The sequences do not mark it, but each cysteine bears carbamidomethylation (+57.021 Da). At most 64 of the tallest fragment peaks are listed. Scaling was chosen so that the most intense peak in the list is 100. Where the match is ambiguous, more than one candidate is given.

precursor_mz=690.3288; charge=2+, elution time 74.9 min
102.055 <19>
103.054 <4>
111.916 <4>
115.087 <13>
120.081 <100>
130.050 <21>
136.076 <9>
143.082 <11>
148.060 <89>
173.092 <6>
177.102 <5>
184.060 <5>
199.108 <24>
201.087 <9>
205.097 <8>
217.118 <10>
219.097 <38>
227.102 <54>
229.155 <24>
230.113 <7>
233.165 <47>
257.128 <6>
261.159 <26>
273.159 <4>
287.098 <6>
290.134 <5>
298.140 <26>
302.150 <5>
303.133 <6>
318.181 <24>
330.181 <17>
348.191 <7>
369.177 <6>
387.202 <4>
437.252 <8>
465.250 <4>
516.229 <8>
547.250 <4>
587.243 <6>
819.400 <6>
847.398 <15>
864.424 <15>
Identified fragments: {"E immonium": 102.06, "AA-CO internal": 115.09, "F immonium": 120.08, "y1-H2O": 130.05, "AA internal": 143.08, "y1": 148.06, "GF-CO internal": 177.10, "PE-CO internal": 199.11, "y2-H2O": 201.09, "GF internal": 205.10, "y2": 219.10, "PE internal": 227.10, "a2": 233.17, "b2": 261.16, "DGN internal": 287.10, "y3": 290.13, "PEA internal": 298.14, "b3": 318.18, "PEAA internal": 369.18, "a4": 437.25, "b4": 465.25, "y5": 516.23, "b8-NH3": 847.40, "b8": 864.42}
First choice: FLGFLDGNPEAAE (almost certain)
Explained intensity: 81%
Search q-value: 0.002
From protein: Methylase involved in ubiquinone/menaquinone biosynthesis-like (Synpcc7942_0046, Q31S91)
Position in protein: 180-192
Measured neutral mass: 1378.643 Da
Specificity: one end was not made by the enzyme

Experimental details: Sampled organism(s): Synechococcus elongatus PCC 7942 = FACHB-805. Experimental condition: strain: PCC 7942; material: isolated thylakoid membranes; genotype: wild type; medium: BG11; treatment: growth light (40 µmol photons m-2 s-1); time: 14 days. Protease used: trypsin. Spectrometer: Q Exactive.